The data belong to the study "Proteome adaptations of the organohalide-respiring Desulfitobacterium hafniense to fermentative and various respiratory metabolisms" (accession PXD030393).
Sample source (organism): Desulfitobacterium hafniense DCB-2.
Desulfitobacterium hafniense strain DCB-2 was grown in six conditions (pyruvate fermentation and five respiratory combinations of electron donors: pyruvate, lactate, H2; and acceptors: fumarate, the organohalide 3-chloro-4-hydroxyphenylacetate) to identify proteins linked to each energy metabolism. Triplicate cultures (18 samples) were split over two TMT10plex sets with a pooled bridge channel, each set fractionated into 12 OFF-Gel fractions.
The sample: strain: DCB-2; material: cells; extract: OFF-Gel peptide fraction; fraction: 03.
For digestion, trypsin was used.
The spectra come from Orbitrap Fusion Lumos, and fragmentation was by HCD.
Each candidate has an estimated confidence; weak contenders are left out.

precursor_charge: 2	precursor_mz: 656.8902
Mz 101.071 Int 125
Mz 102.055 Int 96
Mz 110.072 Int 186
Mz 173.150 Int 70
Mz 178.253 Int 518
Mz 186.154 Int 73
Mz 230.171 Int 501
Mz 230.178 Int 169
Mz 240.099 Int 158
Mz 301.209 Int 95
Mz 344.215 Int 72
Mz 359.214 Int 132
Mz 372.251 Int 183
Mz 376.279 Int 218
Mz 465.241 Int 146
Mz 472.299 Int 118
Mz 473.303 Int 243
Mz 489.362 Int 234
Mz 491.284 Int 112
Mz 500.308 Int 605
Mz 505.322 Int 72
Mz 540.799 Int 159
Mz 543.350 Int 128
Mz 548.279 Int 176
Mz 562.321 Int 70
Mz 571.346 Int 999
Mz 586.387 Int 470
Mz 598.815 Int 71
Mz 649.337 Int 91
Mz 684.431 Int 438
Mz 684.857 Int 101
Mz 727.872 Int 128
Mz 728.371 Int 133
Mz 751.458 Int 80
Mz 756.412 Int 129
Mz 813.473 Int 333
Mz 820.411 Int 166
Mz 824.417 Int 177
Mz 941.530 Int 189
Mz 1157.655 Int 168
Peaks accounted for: 376.279 (y1 +K(tmt)) | 489.362 (y2 +L) | 751.458 (y4 +FD) | 344.215 (b1 +(tmt)-N) | 491.284 (b2 +F) | 562.321 (b3 +A) | 824.417 (b5 +FD) | 230.171 (whole tag)
Peptide call: (tmt)-NFAFDLK(tmt)
Posterior probability: 98%
Other contenders: none
Chemical formula: C57[13C]8H99N11[15N]2O15; Precursor mass error: +5.0 ppm; Share of listed intensity explained: 18%; Bond coverage: 5 of 6; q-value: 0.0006; From protein: Arylsulfotransferase (Dhaf_3734, B8FRJ0); Protein's organism: Desulfitobacterium hafniense; Precursor neutral mass: 1311.766 Da; Stretches of unproven order: F4-D5